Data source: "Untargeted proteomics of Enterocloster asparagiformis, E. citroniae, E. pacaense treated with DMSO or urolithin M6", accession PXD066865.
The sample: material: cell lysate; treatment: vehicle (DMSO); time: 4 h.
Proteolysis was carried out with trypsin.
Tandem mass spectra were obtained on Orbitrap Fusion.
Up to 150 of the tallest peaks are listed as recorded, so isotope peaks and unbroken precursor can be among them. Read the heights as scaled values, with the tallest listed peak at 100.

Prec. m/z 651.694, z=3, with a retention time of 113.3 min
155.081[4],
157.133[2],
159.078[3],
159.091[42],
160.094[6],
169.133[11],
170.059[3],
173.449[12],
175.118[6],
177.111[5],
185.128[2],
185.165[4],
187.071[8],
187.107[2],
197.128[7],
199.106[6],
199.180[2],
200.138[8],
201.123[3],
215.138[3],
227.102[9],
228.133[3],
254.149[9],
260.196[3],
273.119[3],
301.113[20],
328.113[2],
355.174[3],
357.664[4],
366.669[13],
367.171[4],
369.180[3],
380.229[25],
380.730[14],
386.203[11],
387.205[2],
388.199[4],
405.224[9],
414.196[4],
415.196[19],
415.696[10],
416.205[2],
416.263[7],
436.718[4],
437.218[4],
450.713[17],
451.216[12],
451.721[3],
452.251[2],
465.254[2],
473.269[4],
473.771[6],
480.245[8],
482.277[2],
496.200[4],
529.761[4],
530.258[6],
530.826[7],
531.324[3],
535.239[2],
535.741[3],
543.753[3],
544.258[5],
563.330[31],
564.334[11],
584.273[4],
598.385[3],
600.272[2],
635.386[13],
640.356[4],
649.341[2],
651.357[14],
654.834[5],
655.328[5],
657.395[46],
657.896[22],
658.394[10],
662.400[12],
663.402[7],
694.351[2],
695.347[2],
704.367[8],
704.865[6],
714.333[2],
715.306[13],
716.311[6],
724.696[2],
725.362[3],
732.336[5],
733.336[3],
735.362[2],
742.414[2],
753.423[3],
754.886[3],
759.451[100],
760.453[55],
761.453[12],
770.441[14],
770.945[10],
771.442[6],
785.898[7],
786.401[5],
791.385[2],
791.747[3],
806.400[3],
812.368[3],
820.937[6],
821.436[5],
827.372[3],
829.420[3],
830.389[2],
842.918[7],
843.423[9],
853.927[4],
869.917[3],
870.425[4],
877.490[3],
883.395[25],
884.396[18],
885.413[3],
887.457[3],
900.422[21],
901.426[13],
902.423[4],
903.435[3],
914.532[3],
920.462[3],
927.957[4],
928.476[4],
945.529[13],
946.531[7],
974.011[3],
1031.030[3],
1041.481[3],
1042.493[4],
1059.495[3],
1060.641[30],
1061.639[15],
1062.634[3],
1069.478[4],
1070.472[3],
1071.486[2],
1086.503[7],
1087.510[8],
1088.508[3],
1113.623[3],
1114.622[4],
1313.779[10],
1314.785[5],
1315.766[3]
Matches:
- GENIPEPGVPESFKVLLK (0.90)
PTMs: none
Elemental formula: C90H145N21O27
Theoretical neutral mass: 1952.0619 Da
Annotation: a2 at 159.08 | b2 at 187.07 | y2 at 260.20 | a3 at 273.12 | b3 at 301.11 | a4 at 386.20 | a4 isotope at 387.21 | b4 at 414.20 | y9^2 at 530.83 | y9^2 isotope at 531.32 | y12^2 at 657.40 | y12^2 isotope at 657.90 | y12^2 2nd isotope at 658.39 | y14^2 at 770.44 | y14^2 isotope at 770.95 | y14^2 2nd isotope at 771.44 | y9 at 1060.64 | y9 isotope at 1061.64 | y9 2nd isotope at 1062.63 | y12 at 1313.78 | y12 isotope at 1314.79